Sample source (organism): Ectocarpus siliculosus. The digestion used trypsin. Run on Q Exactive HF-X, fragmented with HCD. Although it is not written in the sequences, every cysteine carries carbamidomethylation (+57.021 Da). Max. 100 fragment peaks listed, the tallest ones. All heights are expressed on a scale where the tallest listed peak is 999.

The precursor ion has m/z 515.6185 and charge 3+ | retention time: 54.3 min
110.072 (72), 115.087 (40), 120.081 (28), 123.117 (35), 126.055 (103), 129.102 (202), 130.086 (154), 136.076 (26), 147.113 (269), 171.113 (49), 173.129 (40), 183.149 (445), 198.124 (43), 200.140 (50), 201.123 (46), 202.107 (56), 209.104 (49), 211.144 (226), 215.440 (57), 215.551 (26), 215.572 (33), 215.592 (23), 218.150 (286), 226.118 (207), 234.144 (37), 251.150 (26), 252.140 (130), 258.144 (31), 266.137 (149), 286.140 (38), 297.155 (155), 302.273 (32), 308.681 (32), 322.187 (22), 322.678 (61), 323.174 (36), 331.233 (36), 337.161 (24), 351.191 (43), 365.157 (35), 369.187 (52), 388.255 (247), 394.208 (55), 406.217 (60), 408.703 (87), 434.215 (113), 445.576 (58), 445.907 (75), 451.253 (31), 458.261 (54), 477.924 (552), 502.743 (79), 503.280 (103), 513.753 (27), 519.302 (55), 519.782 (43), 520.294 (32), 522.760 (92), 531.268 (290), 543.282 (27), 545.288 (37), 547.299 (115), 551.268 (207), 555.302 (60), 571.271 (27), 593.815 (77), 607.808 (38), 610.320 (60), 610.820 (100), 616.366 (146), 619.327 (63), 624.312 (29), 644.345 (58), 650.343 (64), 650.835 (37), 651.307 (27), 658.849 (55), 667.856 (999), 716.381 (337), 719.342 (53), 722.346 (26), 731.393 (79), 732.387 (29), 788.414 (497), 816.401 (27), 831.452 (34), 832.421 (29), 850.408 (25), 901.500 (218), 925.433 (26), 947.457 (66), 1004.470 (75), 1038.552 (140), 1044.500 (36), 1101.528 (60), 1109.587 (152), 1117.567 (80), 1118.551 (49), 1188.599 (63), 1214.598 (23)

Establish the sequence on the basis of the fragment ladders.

Converting the precursor at m/z 515.6185 (3+) to neutral mass gives 1543.834 Da.

Here is the y series, read from the C-terminus and starting from water plus a proton (19.018):
y1 147.113: +128.095 = K
y2 218.150: +71.037 = A
y3 331.233: +113.083 = L/I
y4 388.255: +57.022 = G
y5 503.280: +115.025 = D
y6 616.366: +113.086 = L/I
y7 731.393: +115.027 = D
y8 788.414: +57.021 = G
y9 901.500: +113.086 = L/I
y10 1038.552: +137.052 = H
y11 1109.587: +71.035 = A
Remainder from the last y ion to MH+: 435.25 = an unresolved gap

b series (read from the N-terminus; start 1.007, a proton):
b2 211.144: +210.137 = maybe L/I + P; order not shown
b 644.345: +433.201 = an unresolved gap

Between the cleavages of b 211.144 and y 1109.587, by the precursor mass: 225.12 = maybe P + Q; order not shown

That gives <gap 210.137><gap 225.12>AHLGDLDGLAK; these steps do not settle the rest. Each L may be isoleucine.

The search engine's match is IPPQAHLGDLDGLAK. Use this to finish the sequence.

210.137: IP, 210.137 by calculation
225.12: PQ, 225.111 by calculation
Peptide mass: 1543.836 Da (calculated).

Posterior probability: 99%
Matched peaks:
147.113 y1
218.150 y2
331.233 y3
388.255 y4
503.280 y5
616.366 y6
308.681 y6²⁺
731.393 y7
788.414 y8
901.500 y9
451.253 y9²⁺
1038.552 y10
519.782 y10²⁺
1109.587 y11
555.302 y11²⁺
619.327 y12²⁺
667.856 y13²⁺
445.576 y13³⁺
716.381 y14²⁺
477.924 y14³⁺
211.144 b2
644.345 b6
322.678 b6²⁺
607.808 b12²⁺
129.102 y1-H2O
130.086 y1-NH3
200.140 y2-H2O
201.123 y2-NH3
610.320 y12-H2O²⁺
610.820 y12-NH3²⁺
658.849 y13-H2O²⁺
183.149 a2
171.113 int. LG
198.124 int. PQ-CO
209.104 int. AH
226.118 int. PQ
251.150 int. HL
286.140 int. LGD
297.155 int. PQA
322.187 int. AHL
337.161 int. QAH
394.208 int. PPQA
434.215 int. PQAH
531.268 int. PPQAH
547.299 int. PQAHL
110.072 imm H
445.907 y13³⁺+i